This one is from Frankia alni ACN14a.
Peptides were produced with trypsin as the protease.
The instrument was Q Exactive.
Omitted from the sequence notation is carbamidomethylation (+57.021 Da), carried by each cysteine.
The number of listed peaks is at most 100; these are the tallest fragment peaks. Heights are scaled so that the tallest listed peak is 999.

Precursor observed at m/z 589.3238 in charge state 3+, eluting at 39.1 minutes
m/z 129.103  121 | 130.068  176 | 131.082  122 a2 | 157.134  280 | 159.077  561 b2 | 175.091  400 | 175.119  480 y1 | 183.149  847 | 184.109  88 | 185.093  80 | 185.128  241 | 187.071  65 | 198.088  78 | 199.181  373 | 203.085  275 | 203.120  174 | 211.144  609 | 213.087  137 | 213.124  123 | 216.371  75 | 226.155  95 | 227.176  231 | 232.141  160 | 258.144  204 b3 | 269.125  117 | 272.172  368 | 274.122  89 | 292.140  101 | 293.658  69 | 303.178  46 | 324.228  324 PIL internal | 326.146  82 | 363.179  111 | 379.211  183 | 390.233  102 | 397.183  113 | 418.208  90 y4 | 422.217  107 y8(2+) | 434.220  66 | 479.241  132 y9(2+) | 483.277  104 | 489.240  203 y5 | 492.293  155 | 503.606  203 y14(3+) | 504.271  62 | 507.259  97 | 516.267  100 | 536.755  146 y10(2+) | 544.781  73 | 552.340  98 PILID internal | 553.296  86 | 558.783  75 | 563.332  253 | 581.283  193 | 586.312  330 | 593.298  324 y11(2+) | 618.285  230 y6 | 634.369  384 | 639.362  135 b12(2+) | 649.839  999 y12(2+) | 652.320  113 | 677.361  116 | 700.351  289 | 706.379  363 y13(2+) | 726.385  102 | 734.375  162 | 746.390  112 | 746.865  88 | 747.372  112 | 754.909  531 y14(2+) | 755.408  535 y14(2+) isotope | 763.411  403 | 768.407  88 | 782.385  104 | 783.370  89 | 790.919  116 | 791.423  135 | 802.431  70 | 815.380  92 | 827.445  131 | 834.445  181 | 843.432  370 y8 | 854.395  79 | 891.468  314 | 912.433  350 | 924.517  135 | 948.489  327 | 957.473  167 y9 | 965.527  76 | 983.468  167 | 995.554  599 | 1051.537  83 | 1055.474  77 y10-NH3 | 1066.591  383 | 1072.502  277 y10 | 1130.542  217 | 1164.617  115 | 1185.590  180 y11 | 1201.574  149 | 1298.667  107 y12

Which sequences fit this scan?
TGVPILIDNPKEAGADR - very likely
Likely co-fragmented peptide: MAAPGHAFAPDNPWQR (3+), giving b2 at 203.085 | b3 at 274.122 | y2 at 303.178 | y4 at 586.312 | y5 at 700.351 | y6 at 815.380 | b9 at 854.395 | y7 at 912.433 | y8 at 983.468 | y9 at 1130.542 | y10 at 1201.574